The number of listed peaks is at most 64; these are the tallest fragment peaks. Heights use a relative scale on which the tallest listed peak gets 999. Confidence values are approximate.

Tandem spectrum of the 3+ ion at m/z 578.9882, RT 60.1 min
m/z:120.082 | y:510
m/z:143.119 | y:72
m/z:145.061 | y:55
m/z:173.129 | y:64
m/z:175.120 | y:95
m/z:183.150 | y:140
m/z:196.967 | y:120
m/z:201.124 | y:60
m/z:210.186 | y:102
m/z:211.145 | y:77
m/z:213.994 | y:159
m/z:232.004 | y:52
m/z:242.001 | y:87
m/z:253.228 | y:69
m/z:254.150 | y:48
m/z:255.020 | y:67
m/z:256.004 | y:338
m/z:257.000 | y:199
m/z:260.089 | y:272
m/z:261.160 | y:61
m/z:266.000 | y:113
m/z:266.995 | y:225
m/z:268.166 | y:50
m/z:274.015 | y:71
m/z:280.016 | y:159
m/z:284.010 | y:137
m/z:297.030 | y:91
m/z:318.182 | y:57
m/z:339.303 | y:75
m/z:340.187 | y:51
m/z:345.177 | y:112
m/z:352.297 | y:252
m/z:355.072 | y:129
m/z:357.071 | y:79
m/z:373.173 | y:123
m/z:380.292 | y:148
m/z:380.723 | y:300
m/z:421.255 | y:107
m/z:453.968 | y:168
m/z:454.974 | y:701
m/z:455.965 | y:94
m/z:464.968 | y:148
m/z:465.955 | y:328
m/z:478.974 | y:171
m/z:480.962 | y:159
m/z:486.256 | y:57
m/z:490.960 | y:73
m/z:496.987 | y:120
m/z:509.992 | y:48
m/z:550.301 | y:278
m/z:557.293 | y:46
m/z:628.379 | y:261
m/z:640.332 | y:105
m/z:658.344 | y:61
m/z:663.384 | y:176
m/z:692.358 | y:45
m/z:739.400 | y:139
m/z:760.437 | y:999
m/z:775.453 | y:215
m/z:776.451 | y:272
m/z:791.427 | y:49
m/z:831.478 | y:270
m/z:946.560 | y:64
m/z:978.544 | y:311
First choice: SGDIIATVFAPLEVFR
Reliability: 0.99
Modifications: none; Calculated monoisotopic mass: 1733.9352 Da; Precursor mass error: +4.3 ppm; Matched intensity: 40%; Cleavages seen: 13 of 15; Protein: Solute carrier family 53 member 1 (XPR1, Q9UBH6); Species: Homo sapiens; Observed mass: 1733.943 Da
What each peak is: {"760.44": "y6", "120.08": "Imm-F", "978.54": "y8", "380.72": "y6++", "550.30": "y4", "260.09": "b3", "831.48": "y7", "663.38": "y5", "739.40": "b8-H2O", "373.17": "b4", "345.18": "a4", "421.26": "y3", "640.33": "b7-H2O", "175.12": "y1", "658.34": "b7", "318.18": "int VFA", "486.26": "b5", "145.06": "b2", "340.19": "int PLE", "557.29": "b6"}

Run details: Organism of origin: Homo sapiens. The peptide ions were fragmented by HCD.